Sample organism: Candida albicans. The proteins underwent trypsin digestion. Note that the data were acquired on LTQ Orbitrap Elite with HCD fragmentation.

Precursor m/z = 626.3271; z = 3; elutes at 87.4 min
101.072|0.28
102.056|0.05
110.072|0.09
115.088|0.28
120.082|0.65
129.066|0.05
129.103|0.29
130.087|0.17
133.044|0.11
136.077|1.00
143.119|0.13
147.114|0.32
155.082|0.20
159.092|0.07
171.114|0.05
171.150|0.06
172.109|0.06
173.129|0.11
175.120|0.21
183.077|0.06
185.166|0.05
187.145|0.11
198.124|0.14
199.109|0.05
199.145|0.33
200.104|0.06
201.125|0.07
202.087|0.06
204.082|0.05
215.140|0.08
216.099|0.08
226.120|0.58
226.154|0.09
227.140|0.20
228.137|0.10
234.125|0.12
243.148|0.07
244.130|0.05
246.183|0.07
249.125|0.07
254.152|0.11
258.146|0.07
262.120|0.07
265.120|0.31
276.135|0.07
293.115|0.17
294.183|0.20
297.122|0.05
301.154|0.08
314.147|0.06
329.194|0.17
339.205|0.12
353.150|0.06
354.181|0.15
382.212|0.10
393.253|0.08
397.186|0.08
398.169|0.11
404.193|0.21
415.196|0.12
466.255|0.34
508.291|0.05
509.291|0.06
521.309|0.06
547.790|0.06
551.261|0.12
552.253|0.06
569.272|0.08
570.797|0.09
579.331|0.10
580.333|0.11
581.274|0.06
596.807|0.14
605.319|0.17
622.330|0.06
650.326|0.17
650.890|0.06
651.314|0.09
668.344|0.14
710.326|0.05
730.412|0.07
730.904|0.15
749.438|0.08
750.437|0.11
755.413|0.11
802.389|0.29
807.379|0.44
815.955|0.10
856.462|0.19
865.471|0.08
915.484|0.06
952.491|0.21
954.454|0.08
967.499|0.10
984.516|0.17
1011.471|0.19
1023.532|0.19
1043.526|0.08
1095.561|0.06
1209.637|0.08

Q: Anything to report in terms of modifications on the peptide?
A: No, none to report.

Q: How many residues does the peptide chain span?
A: Length: 17 residues.

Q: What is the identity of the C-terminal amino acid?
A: That is lysine (K).

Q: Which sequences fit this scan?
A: QANTPGVPQQTSFQVFK [0.99]

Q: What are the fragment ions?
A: 101.07 = a1; 120.08 = imm(F); 129.10 = y1-18; 130.09 = y1-17; 147.11 = y1; 172.11 = a2; 183.08 = b2-17; 200.10 = b2; 254.15 = internal PGV; 294.18 = y2; 297.12 = b3-17; 314.15 = b3; 354.18 = internal PQQ; 382.21 = internal GVPQ; 393.25 = y3; 397.19 = b4-18; 398.17 = b4-17; 415.20 = b4; 521.31 = y4; 547.79 = y9-18^2; 551.26 = b6-18; 569.27 = b6; 596.81 = y10-17^2; 605.32 = y10^2; 650.33 = b7-18; 651.31 = b7-17; 668.34 = b7; 755.41 = y6; 856.46 = y7; 967.50 = y8-17; 984.52 = y8; 1095.56 = y9-17; 1209.64 = y10
Another precursor seems to contribute: YENFDSLGFPEDHPGR (3+), giving 175.12 = y1; 293.12 = b2; 329.19 = y3; 466.26 = y4; 710.33 = y6; 807.38 = y7; 954.45 = y8; 1011.47 = y9